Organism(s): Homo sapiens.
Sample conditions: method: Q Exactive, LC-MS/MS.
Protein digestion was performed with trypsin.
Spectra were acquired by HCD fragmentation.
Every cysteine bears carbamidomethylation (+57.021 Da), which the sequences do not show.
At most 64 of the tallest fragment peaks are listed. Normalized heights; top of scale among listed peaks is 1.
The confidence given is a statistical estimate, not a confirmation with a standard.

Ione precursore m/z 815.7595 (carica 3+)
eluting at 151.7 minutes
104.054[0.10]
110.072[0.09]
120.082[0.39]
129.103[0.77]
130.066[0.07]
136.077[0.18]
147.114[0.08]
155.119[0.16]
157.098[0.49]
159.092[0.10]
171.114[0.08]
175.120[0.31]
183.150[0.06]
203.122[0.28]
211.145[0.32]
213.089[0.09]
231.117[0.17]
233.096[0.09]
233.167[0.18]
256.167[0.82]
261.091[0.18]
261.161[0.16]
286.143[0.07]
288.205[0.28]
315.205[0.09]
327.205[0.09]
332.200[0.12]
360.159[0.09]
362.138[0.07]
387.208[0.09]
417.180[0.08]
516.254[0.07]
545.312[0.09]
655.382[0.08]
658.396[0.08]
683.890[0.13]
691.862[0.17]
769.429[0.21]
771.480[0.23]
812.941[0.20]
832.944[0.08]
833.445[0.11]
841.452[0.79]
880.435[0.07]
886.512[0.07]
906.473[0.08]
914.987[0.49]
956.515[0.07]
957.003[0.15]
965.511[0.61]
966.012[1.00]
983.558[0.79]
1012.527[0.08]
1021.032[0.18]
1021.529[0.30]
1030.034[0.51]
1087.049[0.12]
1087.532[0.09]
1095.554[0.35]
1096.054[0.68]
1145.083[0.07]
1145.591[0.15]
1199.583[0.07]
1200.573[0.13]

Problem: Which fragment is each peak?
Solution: 175.120 -> y1 +R, 288.205 -> y2 +L, 545.312 -> y4 +QE, 658.396 -> y5 +L, 771.480 -> y6 +L, 886.512 -> y7 +D, 983.558 -> y8 +P, 655.382 -> y11++ +PTK, 683.890 -> y12++ +G, 769.429 -> y14++ +GN, 812.941 -> y15++ +S, 841.452 -> y16++ +G, 914.987 -> y17++ +F, 965.511 -> y18++ +T, 1030.034 -> y19++ +E, 1095.554 -> y20++ +M, 1145.083 -> y21++ +V, 157.098 -> b2 +GV, 256.167 -> b3 +V, 387.208 -> b4 +M, 516.254 -> b5 +E, 832.944 -> y16-NH3++, 906.473 -> y17-NH3++, 957.003 -> y18-NH3++, 1021.032 -> y19-H2O++, 1021.529 -> y19-NH3++, 1087.049 -> y20-NH3++, 129.103 -> a2, 203.122 -> internal VM-CO, 213.089 -> internal PD, 231.117 -> internal VM, 233.096 -> internal ME-CO, 261.091 -> internal ME, 327.205 -> internal PTK, 360.159 -> internal VME, 362.138 -> internal MET, 104.054 -> imm. M, 120.082 -> imm. F, 833.445 -> y16-NH3++ iso1, 966.012 -> y18++ iso1, 1096.054 -> y20++ iso1, 1145.591 -> y21++ iso1

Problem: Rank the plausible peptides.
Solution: GVVMETFGSGNGPTKPDLLQELR (prob. 99%)

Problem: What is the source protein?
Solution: 60 kDa lysophospholipase (ASPG, Q86U10), residues 262 to 284.